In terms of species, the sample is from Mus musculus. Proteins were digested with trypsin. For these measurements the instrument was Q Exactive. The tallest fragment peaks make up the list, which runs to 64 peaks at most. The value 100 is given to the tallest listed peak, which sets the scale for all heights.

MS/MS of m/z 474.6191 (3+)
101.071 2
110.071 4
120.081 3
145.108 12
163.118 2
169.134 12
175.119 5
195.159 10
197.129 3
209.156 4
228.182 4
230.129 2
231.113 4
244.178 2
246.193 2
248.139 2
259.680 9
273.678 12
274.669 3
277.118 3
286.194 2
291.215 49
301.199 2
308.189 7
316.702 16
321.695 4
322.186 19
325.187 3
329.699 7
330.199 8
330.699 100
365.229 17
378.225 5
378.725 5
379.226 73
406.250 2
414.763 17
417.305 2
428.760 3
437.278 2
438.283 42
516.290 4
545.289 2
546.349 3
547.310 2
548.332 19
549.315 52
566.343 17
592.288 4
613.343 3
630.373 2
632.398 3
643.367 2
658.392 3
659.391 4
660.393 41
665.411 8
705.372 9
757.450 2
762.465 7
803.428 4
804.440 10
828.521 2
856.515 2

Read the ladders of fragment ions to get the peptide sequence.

Neutral mass 1420.835 Da (precursor m/z 474.6191, 3+).

The y series is read from the C-terminus and starts from water plus a proton (19.018):
y1 291.215: +272.197 = K(+144.10)
y2 438.283: +147.068 = F
y3 566.343: +128.060 = Q
y4 665.411: +99.068 = V
y5 762.465: +97.054 = P
From the end of the y ladder to the whole peptide (MH+): 659.38 = a gap of unknown composition

Take a proton (1.007) as the start and read the b series from the N-terminus:
b1 417.305: +416.298 = K(+144.10) with the terminal +144.10
b2 546.349: +129.044 = E
b3 660.393: +114.044 = N
b4 757.450: +97.057 = P
b5 856.515: +99.065 = V
Remaining mass between the last b ion and MH+ - H2O: 547.32 = a gap of unknown composition

So the match is (itraq4)-K(itraq4)ENPVQFK(itraq4), and its mass works out to 1420.840 Da.

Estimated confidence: firm
Assigned peaks: 330.699 is b3++ | 379.226 is b4++ | 549.315 is y3-NH3 | 291.215 is y1 | 438.283 is y2 | 660.393 is b3 | 548.332 is y3-H2O | 322.186 is b3-NH3++ | 566.343 is y3 | 169.134 is int PV-CO | 145.108 is whole tag | 273.678 is b2++ | 665.411 is y4 | 762.465 is y5 | 209.156 is b1++ | 321.695 is b3-H2O++ | 632.398 is a3 | 546.349 is b2 | 120.081 is immonium F | 428.760 is b5++ | 325.187 is int PVQ | 197.129 is int PV | 757.450 is b4 | 417.305 is b1 | 643.367 is b3-NH3 | 856.515 is b5 | 101.071 is immonium Q | 828.521 is a5